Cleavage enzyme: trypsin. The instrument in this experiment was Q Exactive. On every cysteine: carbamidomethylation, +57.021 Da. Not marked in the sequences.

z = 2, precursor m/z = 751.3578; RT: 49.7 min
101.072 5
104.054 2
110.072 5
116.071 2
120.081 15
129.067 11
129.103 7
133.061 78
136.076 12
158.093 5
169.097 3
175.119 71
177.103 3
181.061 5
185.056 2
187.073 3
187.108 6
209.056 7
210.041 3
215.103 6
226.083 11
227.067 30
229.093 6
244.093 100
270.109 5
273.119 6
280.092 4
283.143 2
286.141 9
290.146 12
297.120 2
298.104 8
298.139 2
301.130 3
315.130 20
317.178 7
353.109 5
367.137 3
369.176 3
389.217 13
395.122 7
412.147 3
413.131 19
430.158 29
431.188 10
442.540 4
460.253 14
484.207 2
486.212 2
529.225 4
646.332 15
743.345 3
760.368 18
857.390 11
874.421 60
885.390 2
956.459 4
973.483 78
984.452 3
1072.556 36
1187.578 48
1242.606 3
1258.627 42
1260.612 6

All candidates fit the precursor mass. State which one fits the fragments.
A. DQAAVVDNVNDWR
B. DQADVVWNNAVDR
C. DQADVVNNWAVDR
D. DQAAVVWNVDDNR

Answer: C

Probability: 0.99
Annotation: 244.093: b2, 973.483: y8, 175.119: y1, 874.421: y7, 1187.578: y10, 1258.627: y11, 1072.556: y9, 227.067: b2-NH3, 430.158: b4, 315.130: b3, 413.131: b4-NH3, 760.368: y6, 646.332: y5, 460.253: y4, 389.217: y3, 290.146: y2, 226.083: b2-H2O, 857.390: y7-NH3, 286.141: int. ADV, 298.104: b3-NH3, 187.108: int. DV-CO, 215.103: int. DV, 229.093: int. NN, 273.119: y2-NH3, 101.072: immonium Q, 158.093: y1-NH3, 529.225: b5, 956.459: y8-NH3, 301.130: int. NW, 412.147: b4-H2O, 743.345: y6-NH3, 187.073: int. AD, 297.120: b3-H2O, 486.212: int. NNWA